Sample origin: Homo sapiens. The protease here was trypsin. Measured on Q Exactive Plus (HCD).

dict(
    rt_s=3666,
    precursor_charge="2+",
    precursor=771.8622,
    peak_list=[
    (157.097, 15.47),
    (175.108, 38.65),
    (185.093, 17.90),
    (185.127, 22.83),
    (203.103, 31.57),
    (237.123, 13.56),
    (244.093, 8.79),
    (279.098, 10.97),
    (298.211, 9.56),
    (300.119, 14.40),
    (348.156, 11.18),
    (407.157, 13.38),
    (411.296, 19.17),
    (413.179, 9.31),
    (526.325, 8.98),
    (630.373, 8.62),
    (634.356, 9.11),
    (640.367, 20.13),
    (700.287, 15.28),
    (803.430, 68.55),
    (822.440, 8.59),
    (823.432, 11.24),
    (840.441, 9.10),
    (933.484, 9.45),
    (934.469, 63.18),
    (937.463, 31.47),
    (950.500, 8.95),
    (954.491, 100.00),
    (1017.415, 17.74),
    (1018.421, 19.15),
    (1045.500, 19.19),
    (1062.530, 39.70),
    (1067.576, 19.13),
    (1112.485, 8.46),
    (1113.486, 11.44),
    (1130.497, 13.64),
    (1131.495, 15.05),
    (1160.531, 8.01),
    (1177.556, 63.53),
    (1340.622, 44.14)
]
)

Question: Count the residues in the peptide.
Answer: Number of residues: 12.

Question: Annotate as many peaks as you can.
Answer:
175.108 a2+
185.093 b2-H2O+
185.127 y1+
203.103 b2+
244.093 internal DQ
279.098 internal YD
298.211 y2+
348.156 b3-H2O+
407.157 internal YDQ
411.296 y3+
526.325 y4+
640.367 y5+
803.430 y6+
934.469 y7+
1045.500 y8-NH3+
1062.530 y8+
1160.531 y9-NH3+
1177.556 y9+
1340.622 y10+

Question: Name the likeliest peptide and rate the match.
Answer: TTYDQMYNDLLR[Label:13C(6)15N(4)] (confidence 0.99)

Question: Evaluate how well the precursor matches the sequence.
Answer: Theory gives m/z 771.8603; the error is then +2.5 ppm.

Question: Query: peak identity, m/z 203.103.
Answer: At m/z 203.103: b2+, corresponding to the first 2 residues (TT), charge 1+.

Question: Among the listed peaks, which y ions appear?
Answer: y1, y2, y3, y4, y5, y6, y7, y8, y9 and y10.